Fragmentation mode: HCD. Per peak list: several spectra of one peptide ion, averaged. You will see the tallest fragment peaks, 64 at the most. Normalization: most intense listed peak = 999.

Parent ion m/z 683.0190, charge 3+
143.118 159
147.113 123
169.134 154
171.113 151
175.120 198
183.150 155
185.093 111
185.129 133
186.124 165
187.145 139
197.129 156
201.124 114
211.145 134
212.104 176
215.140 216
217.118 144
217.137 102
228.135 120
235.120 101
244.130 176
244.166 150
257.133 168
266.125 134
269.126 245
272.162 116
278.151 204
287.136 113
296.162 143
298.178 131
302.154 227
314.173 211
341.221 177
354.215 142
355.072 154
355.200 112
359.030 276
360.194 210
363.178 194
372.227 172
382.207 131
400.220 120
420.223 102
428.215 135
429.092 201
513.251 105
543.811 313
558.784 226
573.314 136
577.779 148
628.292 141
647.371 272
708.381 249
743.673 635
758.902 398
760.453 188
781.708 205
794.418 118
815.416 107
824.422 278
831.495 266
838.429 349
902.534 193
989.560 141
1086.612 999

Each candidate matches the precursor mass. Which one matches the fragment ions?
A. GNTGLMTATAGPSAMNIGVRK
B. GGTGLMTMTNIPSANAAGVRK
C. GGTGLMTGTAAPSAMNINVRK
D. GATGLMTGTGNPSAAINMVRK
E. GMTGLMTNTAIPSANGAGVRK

Candidate D.

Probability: 0.99
Peak identities: 1086.612 (y10) | 758.902 (y15^2) | 543.811 (y10^2) | 824.422 (y16^2) | 647.371 (y5) | 831.495 (y7) | 708.381 (y14^2) | 269.126 (b4-H2O) | 302.154 (int(GLM)) | 902.534 (y8) | 760.453 (y6) | 212.104 (b3-H2O) | 372.227 (a5) | 989.560 (y9) | 382.207 (b5-H2O) | 147.113 (y1) | 400.220 (b5) | 272.162 (int(TGL)) | 287.136 (b4) | 815.416 (y16-H2O^2) | 513.251 (b6-H2O)